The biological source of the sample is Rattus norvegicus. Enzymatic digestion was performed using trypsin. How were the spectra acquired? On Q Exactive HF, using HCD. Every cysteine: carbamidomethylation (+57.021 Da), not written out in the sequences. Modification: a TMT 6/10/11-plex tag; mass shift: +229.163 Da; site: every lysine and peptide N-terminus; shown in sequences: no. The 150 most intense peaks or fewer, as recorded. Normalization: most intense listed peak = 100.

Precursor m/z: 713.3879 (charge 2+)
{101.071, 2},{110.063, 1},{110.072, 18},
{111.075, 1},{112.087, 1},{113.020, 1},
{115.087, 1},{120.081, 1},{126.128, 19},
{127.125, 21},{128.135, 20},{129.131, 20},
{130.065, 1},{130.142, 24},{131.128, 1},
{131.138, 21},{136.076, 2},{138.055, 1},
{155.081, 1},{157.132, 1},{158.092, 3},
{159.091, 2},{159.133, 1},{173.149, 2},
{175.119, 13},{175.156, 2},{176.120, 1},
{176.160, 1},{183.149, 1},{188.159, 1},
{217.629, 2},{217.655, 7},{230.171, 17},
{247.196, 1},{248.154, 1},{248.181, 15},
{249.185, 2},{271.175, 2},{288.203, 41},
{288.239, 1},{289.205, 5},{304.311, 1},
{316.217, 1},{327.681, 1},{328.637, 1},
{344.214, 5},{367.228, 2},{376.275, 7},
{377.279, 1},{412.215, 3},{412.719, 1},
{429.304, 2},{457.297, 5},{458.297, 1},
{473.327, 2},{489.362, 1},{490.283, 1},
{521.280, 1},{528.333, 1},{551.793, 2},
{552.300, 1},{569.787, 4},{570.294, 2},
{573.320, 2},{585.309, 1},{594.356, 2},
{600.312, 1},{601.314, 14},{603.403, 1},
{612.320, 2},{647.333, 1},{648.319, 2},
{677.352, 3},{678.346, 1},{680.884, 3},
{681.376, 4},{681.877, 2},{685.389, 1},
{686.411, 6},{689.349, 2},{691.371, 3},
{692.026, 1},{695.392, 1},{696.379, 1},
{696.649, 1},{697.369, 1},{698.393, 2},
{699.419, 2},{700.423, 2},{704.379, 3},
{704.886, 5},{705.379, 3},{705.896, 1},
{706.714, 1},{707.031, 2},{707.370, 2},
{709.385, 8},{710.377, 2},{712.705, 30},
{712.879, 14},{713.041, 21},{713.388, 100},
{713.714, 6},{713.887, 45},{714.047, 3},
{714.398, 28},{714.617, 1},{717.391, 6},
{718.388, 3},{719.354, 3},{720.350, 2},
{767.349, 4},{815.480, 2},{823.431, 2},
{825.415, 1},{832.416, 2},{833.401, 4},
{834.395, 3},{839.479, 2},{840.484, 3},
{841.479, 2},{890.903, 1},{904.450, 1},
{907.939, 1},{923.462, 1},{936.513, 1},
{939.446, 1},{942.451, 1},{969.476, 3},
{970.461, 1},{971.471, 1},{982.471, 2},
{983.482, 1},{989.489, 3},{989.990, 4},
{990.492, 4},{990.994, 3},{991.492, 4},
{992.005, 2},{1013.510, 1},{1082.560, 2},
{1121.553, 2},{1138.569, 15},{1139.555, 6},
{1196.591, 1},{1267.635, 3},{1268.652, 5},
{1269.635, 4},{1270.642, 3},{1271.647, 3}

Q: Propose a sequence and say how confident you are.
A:
1. NLHDNLSDLR, probability 99%

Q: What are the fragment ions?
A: 110.072 imm H; 111.075 imm H+i; 112.087 imm R-17; 126.128 reporter; 127.125 reporter; 128.135 reporter; 129.131 reporter; 130.142 reporter; 131.138 reporter; 158.092 y1-17; 175.119 y1; 176.120 y1+i; 230.171 tag ion; 271.175 y2-17; 288.203 y2; 289.205 y2+i; 316.217 a1; 344.214 b1; 412.215 b5(2+); 412.719 b5(2+)+i; 429.304 a2; 457.297 b2; 458.297 b2+i; 569.787 b8(2+); 570.294 b8(2+)+i; 594.356 b3; 691.371 b4-18; 704.379 parent-18(2+); 704.886 parent-18(2+)+i; 709.385 b4; 713.388 parent(2+); 713.887 parent(2+)+i; 717.391 y6; 718.388 y6+i; 823.431 b5; 832.416 y7; 936.513 b6; 969.476 y8; 1082.560 y9; 1121.553 b8-17; 1138.569 b8

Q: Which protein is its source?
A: 5-oxoprolinase (Oplah, P97608), residues 915 to 924.

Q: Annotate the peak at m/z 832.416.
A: The m/z 832.416 peak is y7, meaning the last 7 residues (DNLSDLR), charge 1+.

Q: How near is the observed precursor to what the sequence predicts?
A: By calculation the m/z is 713.3860, which means an error of +2.6 ppm.